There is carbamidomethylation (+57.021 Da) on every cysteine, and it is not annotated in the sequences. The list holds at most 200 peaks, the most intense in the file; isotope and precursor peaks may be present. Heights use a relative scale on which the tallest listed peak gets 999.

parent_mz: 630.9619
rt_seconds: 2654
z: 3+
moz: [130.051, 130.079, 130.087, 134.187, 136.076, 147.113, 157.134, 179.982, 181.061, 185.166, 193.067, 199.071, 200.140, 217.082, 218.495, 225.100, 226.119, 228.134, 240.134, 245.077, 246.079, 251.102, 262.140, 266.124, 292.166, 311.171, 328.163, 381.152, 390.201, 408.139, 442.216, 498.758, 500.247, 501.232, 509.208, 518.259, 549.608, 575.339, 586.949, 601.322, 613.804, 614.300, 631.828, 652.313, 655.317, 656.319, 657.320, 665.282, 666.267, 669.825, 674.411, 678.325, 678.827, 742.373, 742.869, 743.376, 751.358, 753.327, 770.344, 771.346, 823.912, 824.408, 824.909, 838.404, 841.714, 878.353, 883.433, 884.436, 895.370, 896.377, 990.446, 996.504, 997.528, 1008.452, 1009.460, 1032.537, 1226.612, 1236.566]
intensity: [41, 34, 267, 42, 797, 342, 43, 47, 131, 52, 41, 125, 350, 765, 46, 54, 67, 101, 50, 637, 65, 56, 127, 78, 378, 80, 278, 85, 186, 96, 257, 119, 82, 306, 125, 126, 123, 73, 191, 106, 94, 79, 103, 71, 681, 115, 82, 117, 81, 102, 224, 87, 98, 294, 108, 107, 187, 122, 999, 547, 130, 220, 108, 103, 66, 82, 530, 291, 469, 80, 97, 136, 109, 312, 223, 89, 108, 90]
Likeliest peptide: DEYKETELIDHQQDK - 99%
PTMs: none; Calculated mass: 1889.8643 Da; Observed mass: 1889.864 Da; Order taken from the database: D1-E2, T6-E7
Ion assignments:
y1 147.113
y2 262.140
y3 390.201
y4 518.259
y5 655.317
y5++ 328.163
y6 770.344
y7 883.433
y7++ 442.216
y8 996.504
y8++ 498.758
y10 1226.612
y10++ 613.804
y11++ 678.325
y12++ 742.373
y13++ 823.912
y13+++ 549.608
b2 245.077
b3 408.139
b5 665.282
b7 895.370
b8 1008.452
b10 1236.566
b12++ 751.358
y1-NH3 130.087
y4-H2O 500.247
y4-NH3 501.232
y6-NH3 753.327
y11-NH3++ 669.825
b7-NH3 878.353
b8-H2O 990.446
a2 217.082
int HQ 266.124
int YK 292.166
int DHQ 381.152
int DHQQ 509.208
imm Y 136.076
b2 iso1 246.079
y10++ iso1 614.300
y5 iso1 656.319
y5 iso2 657.320
y11++ iso1 678.827
y12++ iso1 742.869
y12++ iso2 743.376
y6 iso1 771.346
y13++ iso1 824.408
y13++ iso2 824.909
y7 iso1 884.436
b7 iso1 896.377
b8 iso1 1009.460

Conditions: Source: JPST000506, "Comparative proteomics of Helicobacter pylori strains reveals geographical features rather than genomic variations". Experimental condition: organism: Helicobacter pylori. Enzyme: trypsin.